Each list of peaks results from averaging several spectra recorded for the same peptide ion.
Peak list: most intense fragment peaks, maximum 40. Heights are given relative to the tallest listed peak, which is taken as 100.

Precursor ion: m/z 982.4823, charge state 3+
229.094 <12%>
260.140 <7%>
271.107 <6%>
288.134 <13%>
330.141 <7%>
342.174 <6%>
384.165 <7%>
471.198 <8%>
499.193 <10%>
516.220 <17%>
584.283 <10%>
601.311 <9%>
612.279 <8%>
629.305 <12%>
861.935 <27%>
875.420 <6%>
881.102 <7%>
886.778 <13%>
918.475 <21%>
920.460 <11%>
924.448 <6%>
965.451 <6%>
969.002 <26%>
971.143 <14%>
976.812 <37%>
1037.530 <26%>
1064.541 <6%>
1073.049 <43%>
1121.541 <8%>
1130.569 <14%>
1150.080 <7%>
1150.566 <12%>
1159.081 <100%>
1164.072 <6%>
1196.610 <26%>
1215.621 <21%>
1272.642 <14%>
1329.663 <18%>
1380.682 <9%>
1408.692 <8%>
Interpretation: WTNNIGDAHTIGTRPDNGMLSLGVSYR
How sure: 90%
Other candidates: nothing close
Modified residues: none
Calculated monoisotopic mass: 2944.4250 Da
Intensity explained: 84%
Bond coverage: 13 of 26
Source protein: Outer membrane protein A (ompA, P0A910)
Position in protein: 164-190
Stretches of unproven order: G12-R14, P15-D16, N17-R27
Peak annotations:
1196.610 → y11
1408.692 → y13
861.935 → y16²⁺
918.475 → y17²⁺
969.002 → y18²⁺
1037.530 → y19²⁺
1073.049 → y20²⁺
1130.569 → y21²⁺
1159.081 → y22²⁺
1215.621 → y23²⁺
1272.642 → y24²⁺
1329.663 → y25²⁺
886.778 → y25³⁺
920.460 → y26³⁺
288.134 → b2
516.220 → b4
629.305 → b5
875.420 → b16²⁺
1150.566 → y22-NH3²⁺
384.165 → b3-H2O
499.193 → b4-NH3
260.140 → a2
601.311 → a5
976.812 → p-NH3³⁺
229.094 → internal NN
330.141 → internal TNN
342.174 → internal NNI

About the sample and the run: Sample: Escherichia coli. Fragmentation | HCD.